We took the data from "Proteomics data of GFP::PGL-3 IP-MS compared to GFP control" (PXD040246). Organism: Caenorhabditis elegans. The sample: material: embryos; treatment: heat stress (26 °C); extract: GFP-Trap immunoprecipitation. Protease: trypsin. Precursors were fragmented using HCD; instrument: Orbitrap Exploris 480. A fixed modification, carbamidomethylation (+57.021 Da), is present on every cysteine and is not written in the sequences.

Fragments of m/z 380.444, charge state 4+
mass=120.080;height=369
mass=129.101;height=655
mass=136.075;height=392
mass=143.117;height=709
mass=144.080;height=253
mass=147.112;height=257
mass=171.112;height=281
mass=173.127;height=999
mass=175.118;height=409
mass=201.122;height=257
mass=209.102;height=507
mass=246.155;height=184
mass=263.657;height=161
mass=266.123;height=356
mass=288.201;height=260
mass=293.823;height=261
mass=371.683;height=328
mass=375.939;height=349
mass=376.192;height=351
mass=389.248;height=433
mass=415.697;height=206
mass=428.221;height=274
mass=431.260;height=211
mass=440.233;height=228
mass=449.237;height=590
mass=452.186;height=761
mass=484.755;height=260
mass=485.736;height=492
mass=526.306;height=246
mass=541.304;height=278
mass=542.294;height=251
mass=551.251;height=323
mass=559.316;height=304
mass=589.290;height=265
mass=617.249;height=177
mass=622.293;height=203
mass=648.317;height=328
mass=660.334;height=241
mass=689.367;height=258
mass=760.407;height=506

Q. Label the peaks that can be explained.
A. 175.12 is y1, 288.20 is y2, 389.25 is y3, 526.31 is y4, 263.66 is y4++, 689.37 is y5, 760.41 is y6, 449.24 is y7++, 484.76 is y8++, 266.12 is b2, 452.19 is b4, 551.25 is b5, 622.29 is b6, 415.70 is b8++, 440.23 is y7-H2O++, 375.94 is parent-H2O++++, 143.12 is internal VA-CO, 171.11 is internal VA, 209.10 is internal AH, 136.08 is immonium Y, 376.19 is parent-H2O++++ 13C

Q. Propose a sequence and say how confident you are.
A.
1. HQADVAHAYHTLR (confidence 99%)

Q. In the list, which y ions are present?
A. y1, y2, y3, y4, y5, y6, y7 and y8.

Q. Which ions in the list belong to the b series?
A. b2, b4, b5, b6 and b8.

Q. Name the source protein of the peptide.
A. legumain (lgmn-1, G5EBF4), residues 59 to 71; it is shared, with other genes numbering 1.